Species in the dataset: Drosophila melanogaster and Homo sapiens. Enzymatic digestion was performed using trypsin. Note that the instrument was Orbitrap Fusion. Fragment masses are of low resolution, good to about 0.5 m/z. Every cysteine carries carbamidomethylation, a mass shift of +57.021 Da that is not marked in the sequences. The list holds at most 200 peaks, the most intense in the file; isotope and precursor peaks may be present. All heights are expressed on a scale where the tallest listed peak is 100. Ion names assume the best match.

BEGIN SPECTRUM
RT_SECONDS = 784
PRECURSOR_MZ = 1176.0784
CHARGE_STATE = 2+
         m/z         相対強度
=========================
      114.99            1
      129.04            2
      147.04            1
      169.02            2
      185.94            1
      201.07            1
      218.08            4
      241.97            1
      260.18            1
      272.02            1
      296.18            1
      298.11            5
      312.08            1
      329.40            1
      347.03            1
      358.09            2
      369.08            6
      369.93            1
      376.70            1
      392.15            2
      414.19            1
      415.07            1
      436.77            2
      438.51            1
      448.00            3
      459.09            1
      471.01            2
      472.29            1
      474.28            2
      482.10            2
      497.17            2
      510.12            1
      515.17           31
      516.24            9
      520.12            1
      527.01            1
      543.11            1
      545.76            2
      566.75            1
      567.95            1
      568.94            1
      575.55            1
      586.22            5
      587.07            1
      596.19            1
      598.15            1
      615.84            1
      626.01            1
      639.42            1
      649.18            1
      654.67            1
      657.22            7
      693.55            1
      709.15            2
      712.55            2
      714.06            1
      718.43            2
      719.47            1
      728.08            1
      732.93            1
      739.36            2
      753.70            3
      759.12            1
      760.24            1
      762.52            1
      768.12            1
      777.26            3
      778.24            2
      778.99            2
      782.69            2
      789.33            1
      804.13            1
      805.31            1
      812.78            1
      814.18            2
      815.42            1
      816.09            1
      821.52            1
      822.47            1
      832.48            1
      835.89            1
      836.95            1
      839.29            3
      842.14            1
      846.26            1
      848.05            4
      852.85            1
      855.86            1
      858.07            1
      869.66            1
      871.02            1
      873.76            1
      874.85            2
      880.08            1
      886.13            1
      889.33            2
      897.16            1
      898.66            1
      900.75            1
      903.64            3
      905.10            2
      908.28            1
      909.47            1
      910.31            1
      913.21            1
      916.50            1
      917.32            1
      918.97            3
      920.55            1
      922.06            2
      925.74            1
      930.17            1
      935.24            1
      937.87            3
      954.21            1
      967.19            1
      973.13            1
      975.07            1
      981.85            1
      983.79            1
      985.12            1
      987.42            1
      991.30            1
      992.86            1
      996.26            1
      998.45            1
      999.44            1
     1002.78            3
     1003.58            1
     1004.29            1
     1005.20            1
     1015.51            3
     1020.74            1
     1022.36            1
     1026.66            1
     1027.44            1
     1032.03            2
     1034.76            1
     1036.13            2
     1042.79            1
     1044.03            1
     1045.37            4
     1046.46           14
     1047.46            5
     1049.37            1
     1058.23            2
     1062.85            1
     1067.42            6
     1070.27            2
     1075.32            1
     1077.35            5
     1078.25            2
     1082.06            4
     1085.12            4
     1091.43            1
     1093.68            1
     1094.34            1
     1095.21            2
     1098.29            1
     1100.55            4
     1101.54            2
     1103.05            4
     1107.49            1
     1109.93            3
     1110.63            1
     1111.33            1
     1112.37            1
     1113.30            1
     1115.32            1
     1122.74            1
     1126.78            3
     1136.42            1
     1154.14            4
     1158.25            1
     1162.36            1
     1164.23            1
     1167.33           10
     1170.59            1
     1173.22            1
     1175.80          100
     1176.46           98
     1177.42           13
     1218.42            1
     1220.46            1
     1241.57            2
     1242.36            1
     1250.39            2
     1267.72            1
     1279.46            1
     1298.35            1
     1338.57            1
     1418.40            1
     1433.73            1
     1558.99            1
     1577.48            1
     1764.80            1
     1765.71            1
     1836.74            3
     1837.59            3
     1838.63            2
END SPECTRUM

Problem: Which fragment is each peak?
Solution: 129.04 y1-H2O, 147.04 y1, 201.07 y2-NH3, 218.08 y2, 241.97 b3-H2O, 347.03 y3, 497.17 y5-H2O, 515.17 y5, 516.24 y5 iso1, 586.22 y6, 587.07 y6 iso1, 657.22 y7, 839.29 y17++, 848.05 b17++, 918.97 b19++, 987.42 a10, 1015.51 b10, 1046.46 y21++, 1067.42 b22++, 1082.06 y22++, 1103.05 b23++, 1112.37 b11, 1167.33 parent-H2O++, 1241.57 b12, 1338.57 b13, 1836.74 b19, 1837.59 b19 iso1

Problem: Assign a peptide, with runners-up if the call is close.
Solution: TSAPSTEQGRPEPPTSAAAPAEAK, near certain, 99%

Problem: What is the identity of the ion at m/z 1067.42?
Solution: At m/z 1067.42: b22++, corresponding to the first 22 residues (TSAPSTEQGRPEPPTSAAAPAE), charge 2+.

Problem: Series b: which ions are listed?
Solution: b10, b11, b12, b13, b17, b19, b22 and b23.